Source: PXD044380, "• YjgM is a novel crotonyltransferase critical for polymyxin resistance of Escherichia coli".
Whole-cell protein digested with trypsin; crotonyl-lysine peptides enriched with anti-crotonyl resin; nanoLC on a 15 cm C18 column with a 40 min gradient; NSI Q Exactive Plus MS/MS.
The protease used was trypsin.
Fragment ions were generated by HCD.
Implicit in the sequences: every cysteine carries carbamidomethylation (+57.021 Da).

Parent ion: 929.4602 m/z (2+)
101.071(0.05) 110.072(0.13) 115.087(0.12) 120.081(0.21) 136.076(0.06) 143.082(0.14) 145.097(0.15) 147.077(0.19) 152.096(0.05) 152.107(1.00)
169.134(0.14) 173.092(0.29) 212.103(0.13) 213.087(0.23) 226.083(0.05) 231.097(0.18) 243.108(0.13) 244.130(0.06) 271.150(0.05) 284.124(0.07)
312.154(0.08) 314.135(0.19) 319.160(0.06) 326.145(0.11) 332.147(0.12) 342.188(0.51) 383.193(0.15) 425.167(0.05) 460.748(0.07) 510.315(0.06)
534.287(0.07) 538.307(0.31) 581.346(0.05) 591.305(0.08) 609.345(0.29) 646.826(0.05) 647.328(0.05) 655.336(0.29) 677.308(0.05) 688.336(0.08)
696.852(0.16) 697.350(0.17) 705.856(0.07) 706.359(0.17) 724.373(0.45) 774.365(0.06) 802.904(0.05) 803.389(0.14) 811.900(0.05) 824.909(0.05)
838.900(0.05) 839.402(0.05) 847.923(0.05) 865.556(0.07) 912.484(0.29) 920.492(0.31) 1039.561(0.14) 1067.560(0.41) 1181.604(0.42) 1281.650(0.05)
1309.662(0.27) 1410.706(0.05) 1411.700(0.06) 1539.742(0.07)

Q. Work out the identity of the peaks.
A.
* 147.077 = y2 +AG
* 319.160 = y4 +TA
* 677.308 = y7 +QTE
* 342.188 = b3 +ANR
* 538.307 = b5 +PV
* 609.345 = b6 +A
* 724.373 = b7 +D
* 920.492 = b8 +K(+68.03)
* 460.748 = b8++
* 1067.560 = b9 +F
* 534.287 = b9++
* 1181.604 = b10 +N
* 591.305 = b10++
* 1309.662 = b11 +Q
* 655.336 = b11++
* 1410.706 = b12 +T
* 705.856 = b12++
* 1539.742 = b13 +E
* 706.359 = b7-H2O
* 646.826 = b11-NH3++
* 696.852 = b12-H2O++
* 697.350 = b12-NH3++
* 811.900 = b14-H2O++
* 510.315 = a5
* 581.346 = a6
* 1039.561 = a9
* 115.087 = int AA-CO
* 143.082 = int AA
* 145.097 = int TA-CO
* 173.092 = int TA
* 213.087 = int TE-H2O
* 231.097 = int TE
* 243.108 = int NQ
* 244.130 = int TAA
* 271.150 = int NR
* 312.154 = int DK(+68.03)
* 314.135 = int TET-H2O
* 332.147 = int TET
* 383.193 = int ADK(+68.03)
* 101.071 = immonium Q
* 120.081 = immonium F
* 647.328 = b11-NH3++ isotope
* 1411.700 = b12 isotope

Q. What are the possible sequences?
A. ANRPVADK(+68.03)FNQTETAAG
Assignment confidence: almost certain, 99%

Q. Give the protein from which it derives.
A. Nitrite transporter NirC (nirC, P0AC26), residues 252 to 268.

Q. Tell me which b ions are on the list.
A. b3, b5, b6, b7, b8, b9, b10, b11, b12 and b13.

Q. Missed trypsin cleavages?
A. Missed cleavages: none.

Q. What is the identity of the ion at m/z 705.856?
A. It is b12++ at m/z 705.856: the first 12 residues (ANRPVADKFNQT), charge 2+.